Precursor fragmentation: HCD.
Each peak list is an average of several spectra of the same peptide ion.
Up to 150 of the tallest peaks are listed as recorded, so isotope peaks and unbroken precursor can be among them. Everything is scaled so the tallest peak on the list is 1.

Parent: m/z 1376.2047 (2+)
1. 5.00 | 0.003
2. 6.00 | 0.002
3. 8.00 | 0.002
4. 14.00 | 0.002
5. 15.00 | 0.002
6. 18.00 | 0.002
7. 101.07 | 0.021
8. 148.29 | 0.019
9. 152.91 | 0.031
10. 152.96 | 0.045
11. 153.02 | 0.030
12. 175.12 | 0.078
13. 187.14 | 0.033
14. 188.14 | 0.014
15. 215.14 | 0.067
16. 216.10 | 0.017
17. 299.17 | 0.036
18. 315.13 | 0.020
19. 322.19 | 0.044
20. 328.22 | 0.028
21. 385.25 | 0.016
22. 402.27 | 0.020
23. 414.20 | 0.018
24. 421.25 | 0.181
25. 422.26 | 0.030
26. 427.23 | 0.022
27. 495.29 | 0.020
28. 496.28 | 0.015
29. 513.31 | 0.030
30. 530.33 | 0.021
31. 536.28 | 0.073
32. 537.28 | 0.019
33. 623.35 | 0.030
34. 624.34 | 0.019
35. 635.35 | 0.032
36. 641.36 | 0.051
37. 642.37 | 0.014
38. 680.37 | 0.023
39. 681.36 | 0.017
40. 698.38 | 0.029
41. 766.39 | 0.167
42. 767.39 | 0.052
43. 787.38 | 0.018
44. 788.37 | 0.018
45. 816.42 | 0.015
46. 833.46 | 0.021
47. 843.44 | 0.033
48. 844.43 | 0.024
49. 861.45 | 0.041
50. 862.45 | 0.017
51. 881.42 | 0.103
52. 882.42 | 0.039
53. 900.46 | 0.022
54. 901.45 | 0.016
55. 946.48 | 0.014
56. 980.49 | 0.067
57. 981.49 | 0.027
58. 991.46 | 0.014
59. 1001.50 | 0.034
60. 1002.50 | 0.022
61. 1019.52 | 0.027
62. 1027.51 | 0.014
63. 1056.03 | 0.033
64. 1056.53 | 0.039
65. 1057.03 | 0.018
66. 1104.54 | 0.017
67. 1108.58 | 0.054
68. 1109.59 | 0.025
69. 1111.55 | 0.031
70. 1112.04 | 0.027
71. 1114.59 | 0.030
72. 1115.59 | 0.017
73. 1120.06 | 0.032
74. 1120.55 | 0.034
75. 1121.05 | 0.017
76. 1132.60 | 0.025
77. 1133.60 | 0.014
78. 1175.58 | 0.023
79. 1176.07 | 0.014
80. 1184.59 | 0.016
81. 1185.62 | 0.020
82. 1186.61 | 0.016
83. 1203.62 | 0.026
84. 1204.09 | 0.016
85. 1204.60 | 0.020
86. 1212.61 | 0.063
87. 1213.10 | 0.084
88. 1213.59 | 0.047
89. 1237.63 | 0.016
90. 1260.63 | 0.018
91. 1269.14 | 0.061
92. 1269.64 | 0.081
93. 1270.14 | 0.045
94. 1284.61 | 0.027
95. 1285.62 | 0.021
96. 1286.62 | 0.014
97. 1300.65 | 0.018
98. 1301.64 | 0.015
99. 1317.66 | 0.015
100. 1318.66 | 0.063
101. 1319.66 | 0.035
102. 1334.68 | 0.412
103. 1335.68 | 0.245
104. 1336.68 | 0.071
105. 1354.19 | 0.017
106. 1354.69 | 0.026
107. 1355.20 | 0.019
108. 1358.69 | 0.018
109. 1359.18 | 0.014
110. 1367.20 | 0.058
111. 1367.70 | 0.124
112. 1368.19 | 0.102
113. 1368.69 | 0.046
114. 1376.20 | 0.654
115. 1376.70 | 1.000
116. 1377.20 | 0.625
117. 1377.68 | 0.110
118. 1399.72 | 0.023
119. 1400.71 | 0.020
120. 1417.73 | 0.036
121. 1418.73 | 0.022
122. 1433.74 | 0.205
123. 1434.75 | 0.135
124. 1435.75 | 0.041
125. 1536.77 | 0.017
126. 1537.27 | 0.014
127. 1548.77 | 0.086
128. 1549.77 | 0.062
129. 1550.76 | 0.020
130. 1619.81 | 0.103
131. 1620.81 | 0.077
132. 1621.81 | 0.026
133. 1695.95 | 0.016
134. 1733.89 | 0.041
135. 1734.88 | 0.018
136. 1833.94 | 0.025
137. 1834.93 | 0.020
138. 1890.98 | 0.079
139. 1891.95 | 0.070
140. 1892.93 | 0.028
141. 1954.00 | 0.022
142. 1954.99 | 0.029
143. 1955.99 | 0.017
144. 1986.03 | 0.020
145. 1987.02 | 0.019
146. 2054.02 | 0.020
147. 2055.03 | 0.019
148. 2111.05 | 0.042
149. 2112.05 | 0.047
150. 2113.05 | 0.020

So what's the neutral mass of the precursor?
The expression (m/z − 1.00728) × 2 evaluates to 2750.395 Da.

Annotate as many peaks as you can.
175.12 y1, 322.19 y2, 421.25 y3, 536.28 y4, 635.35 y5, 766.39 y6, 881.42 y7, 980.49 y8, 1108.58 y9, 1237.63 y10, 1334.68 y11, 1433.74 y12, 1548.77 y13, 1619.81 y14, 1833.94 y16, 1890.98 y17, 2054.02 y18, 1027.51 y18 2+, 2111.05 y19, 1056.03 y19 2+, 1120.06 y20 2+, 1212.61 y22 2+, 1269.14 y23 2+, 215.14 b2, 328.22 b3, 385.25 b4, 513.31 b5, 641.36 b6, 698.38 b7, 861.45 b8, 1019.52 b10, 1132.60 b11, 1318.66 b13, 1417.73 b14, 1986.03 b19, 1317.66 y11-NH3, 1111.55 y20-NH3 2+, 1175.58 y21-NH3 2+, 1204.09 y22-NH3 2+, 1260.63 y23-NH3 2+, 495.29 b5-H2O, 496.28 b5-NH3, 623.35 b6-H2O, 624.34 b6-NH3, 680.37 b7-H2O, 843.44 b8-H2O, 900.46 b9-H2O, 1001.50 b10-H2O, 1114.59 b11-H2O, 1185.62 b12-H2O, 1300.65 b13-H2O, 1399.72 b14-H2O, 187.14 a2, 833.46 a8, 1367.20 prec-H2O 2+, 1367.70 prec-NH3 2+, 1376.20 prec 2+, 299.17 internal LGQ, 427.23 internal LGQQ, 101.07 Imm-Q, 422.26 y3 isotope, 537.28 y4 isotope, 642.37 b6 isotope, 767.39 y6 isotope, 844.43 b8-H2O isotope, 862.45 b8 isotope, 882.42 y7 isotope, 901.45 b9-H2O isotope, 981.49 y8 isotope, 1002.50 b10-H2O isotope, 1056.53 y19 2+ isotope, 1057.03 y19 2+ 2nd isotope, 1109.59 y9 isotope, 1112.04 y20-NH3 2+ isotope, 1115.59 b11-H2O isotope, 1120.55 y20 2+ isotope, 1121.05 y20 2+ 2nd isotope, 1133.60 b11 isotope, 1176.07 y21-NH3 2+ isotope, 1186.61 b12-H2O isotope, 1204.60 y22-NH3 2+ isotope, 1213.10 y22 2+ isotope, 1213.59 y22 2+ 2nd isotope, 1269.64 y23 2+ isotope, 1270.14 y23 2+ 2nd isotope, 1301.64 b13-H2O isotope, 1319.66 b13 isotope, 1335.68 y11 isotope, 1336.68 y11 2nd isotope, 1368.19 prec-NH3 2+ isotope, 1368.69 prec-NH3 2+ 2nd isotope, 1376.70 prec 2+ isotope, 1377.20 prec 2+ 2nd isotope, 1400.71 b14-H2O isotope, 1418.73 b14 isotope, 1434.75 y12 isotope, 1435.75 y12 2nd isotope, 1549.77 y13 isotope, 1550.76 y13 2nd isotope, 1620.81 y14 isotope, 1621.81 y14 2nd isotope, 1834.93 y16 isotope, 1891.95 y17 isotope, 1892.93 y17 2nd isotope, 1987.02 b19 isotope, 2055.03 y18 isotope, 2112.05 y19 isotope, 2113.05 y19 2nd isotope

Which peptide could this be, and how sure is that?
TLLGQQGYGTLADVPEKVDMVDVFR (prob. 99%)